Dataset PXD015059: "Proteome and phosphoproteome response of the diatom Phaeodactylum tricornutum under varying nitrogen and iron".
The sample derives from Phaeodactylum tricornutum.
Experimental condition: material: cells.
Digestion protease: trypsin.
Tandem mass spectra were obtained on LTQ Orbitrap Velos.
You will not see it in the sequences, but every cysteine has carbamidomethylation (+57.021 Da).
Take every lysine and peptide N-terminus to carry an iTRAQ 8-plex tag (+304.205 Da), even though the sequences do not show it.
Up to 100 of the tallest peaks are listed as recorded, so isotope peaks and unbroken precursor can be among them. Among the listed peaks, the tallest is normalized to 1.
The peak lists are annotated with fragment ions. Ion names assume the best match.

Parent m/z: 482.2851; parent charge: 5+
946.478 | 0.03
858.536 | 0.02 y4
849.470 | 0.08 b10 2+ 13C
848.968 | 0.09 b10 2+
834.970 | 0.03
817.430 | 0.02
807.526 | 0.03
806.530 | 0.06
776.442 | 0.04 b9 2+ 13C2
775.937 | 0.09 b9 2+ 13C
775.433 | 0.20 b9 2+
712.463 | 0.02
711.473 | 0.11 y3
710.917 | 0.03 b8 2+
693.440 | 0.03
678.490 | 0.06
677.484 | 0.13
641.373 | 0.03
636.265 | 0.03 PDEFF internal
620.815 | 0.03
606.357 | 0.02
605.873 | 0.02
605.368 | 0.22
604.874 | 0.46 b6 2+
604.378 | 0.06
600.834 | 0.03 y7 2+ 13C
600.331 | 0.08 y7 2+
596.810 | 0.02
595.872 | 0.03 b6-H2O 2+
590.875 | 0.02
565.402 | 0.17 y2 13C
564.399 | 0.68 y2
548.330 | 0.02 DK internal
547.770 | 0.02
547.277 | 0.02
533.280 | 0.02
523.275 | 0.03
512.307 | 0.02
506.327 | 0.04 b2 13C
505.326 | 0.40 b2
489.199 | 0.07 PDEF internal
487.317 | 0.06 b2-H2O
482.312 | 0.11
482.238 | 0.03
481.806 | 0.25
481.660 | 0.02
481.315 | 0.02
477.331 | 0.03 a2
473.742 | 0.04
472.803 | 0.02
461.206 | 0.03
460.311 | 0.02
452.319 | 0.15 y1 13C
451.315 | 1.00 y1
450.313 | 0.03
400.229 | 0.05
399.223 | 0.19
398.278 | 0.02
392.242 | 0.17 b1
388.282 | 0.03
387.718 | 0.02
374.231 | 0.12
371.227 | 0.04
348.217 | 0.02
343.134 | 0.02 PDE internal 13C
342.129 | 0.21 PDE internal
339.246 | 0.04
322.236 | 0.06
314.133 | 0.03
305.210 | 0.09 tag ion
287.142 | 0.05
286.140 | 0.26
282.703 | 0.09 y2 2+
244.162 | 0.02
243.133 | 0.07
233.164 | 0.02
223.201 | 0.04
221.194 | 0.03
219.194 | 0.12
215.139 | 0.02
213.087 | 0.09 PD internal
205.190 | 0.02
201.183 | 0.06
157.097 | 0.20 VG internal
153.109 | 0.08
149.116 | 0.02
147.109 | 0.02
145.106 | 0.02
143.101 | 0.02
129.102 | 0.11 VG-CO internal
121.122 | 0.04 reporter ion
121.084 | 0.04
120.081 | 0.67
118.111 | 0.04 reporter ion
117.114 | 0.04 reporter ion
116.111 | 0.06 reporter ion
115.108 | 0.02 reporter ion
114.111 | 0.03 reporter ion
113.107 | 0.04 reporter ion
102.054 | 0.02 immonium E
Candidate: SLVGDKPDEFFLK, 0.99
Mass error: -1.5 ppm
Explained intensity: 58%
Source protein: Uncharacterized protein (PHATRDRAFT_20677, B7G0Q2)
Position in protein: 192-204
Taxon: Phaeodactylum tricornutum
Neutral mass: 2406.389 Da
Residues the ladder does not order: V3-K6, P7-D8